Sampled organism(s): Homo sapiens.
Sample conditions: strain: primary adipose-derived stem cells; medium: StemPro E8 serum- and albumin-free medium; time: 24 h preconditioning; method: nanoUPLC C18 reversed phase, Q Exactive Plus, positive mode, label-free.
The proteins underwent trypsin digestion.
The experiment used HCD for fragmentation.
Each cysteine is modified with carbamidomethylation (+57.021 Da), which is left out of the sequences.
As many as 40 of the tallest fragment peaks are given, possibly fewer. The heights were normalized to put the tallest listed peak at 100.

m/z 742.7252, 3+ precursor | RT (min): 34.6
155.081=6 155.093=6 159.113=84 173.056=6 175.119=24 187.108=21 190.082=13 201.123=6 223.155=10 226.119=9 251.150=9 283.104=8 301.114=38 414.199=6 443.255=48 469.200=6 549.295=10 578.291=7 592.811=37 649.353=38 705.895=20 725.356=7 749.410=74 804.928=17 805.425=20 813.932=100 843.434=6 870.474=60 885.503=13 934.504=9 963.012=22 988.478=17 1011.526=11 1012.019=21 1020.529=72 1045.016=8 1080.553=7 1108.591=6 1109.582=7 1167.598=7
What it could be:
- SVN[Deamidated]GQIESLISPDGSRKNPAR: 85%
- something unlisted: 15%
Mods: deamidation on N3
Mass error: +6.2 ppm
Matched intensity: 87%
Neutral mass: 2225.154 Da
Order not shown by the fragments: S1-V2, P12-D13, G14-A20
Annotated peaks: 813.932 (y15 2+); 159.113 (a2); 749.410 (y14 2+); 1020.529 (y19 2+); 870.474 (y16 2+); 443.255 (y8 2+); 649.353 (y12 2+); 301.114 (internal-N[Deamidated]GQ); 592.811 (y11 2+); 175.119 (y1); 963.012 (y18 2+); 1012.019 (y19-NH3 2+); 187.108 (b2); 805.425 (y15-NH3 2+); 705.895 (y13 2+); 804.928 (y15-H2O 2+); 885.503 (y8); 1011.526 (y19-H2O 2+); 549.295 (y10 2+); 934.504 (y17 2+); 1080.553 (y10-NH3); 1167.598 (y11-NH3); 414.199 (internal-N[Deamidated]GQI); 173.056 (internal-N[Deamidated]G); 201.123 (internal-SL); 469.200 (b5-H2O)